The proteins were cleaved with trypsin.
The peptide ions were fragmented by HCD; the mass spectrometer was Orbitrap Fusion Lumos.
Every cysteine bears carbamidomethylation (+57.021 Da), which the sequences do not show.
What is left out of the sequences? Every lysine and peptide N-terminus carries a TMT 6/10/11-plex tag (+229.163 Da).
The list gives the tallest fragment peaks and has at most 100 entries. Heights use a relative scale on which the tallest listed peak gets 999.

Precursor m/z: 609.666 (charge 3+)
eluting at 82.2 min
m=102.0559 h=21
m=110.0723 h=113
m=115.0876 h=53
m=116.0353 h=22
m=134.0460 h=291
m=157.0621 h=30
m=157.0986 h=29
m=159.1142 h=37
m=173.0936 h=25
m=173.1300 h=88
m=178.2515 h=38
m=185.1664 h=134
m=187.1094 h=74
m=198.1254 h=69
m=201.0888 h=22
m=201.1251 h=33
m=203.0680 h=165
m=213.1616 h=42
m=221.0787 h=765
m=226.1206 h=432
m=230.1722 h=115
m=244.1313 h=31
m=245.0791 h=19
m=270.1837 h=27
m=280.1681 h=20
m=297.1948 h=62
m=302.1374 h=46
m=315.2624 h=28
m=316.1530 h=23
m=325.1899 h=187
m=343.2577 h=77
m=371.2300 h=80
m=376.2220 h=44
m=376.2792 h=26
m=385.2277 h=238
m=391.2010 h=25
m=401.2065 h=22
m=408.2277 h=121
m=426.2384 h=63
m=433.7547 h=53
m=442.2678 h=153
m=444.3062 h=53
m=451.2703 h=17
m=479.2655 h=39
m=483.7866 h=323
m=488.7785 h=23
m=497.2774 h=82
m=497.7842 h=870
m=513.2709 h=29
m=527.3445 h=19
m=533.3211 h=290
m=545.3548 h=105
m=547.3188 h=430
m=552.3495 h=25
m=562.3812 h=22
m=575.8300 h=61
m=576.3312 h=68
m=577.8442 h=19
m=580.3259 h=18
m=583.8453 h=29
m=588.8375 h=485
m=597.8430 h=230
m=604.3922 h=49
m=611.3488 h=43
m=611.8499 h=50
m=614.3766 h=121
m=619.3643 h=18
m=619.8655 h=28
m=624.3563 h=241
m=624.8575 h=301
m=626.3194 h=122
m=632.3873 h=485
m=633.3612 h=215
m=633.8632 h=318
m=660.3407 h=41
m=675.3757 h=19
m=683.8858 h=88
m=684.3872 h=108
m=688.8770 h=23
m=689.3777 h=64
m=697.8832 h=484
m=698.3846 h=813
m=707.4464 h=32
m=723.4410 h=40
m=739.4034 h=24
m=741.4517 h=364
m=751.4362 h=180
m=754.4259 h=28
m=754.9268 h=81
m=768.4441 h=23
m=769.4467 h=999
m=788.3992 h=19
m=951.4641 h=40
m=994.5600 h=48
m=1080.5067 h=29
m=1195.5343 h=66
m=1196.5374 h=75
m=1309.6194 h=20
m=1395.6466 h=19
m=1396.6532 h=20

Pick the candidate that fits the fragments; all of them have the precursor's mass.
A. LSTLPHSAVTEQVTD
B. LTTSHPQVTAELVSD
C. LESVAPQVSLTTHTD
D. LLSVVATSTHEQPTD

Chosen: B (LTTSHPQVTAELVSD).

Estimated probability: 0.99
Fragment assignments: 102.0559 is imm E, 110.0723 is imm H, 116.0353 is y1-H2O, 134.0460 is y1, 159.1142 is VS-CO internal, 173.0936 is TA internal, 173.1300 is VT-CO internal, 185.1664 is LV-CO internal, 187.1094 is VS internal, 198.1254 is PQ-CO internal, 201.0888 is AE internal, 201.1251 is VT internal, 203.0680 is y2-H2O, 213.1616 is LV internal, 221.0787 is y2, 226.1206 is PQ internal, 230.1722 is cleaved tag, 302.1374 is y3-H2O, 315.2624 is a1, 325.1899 is PQV internal, 343.2577 is b1, 376.2220 is b5-H2O^2+, 385.2277 is b5^2+, 401.2065 is VTAE internal, 426.2384 is PQVT internal, 433.7547 is b6^2+, 444.3062 is b2, 488.7785 is b7-H2O^2+, 497.2774 is PQVTA internal, 497.7842 is b7^2+, 527.3445 is b3-H2O, 545.3548 is b3, 547.3188 is b8^2+, 588.8375 is b9-H2O^2+, 597.8430 is b9^2+, 604.3922 is a4, 614.3766 is b4-H2O, 624.3563 is b10-H2O^2+, 624.8575 is b10-H2O^2+ M+1, 626.3194 is PQVTAE internal, 632.3873 is b4, 633.3612 is b10^2+, 633.8632 is b10^2+ M+1, 688.8770 is b11-H2O^2+, 697.8832 is b11^2+, 698.3846 is b11^2+ M+1, 741.4517 is a5, 751.4362 is b5-H2O, 754.4259 is b12^2+, 769.4467 is b5, 994.5600 is b7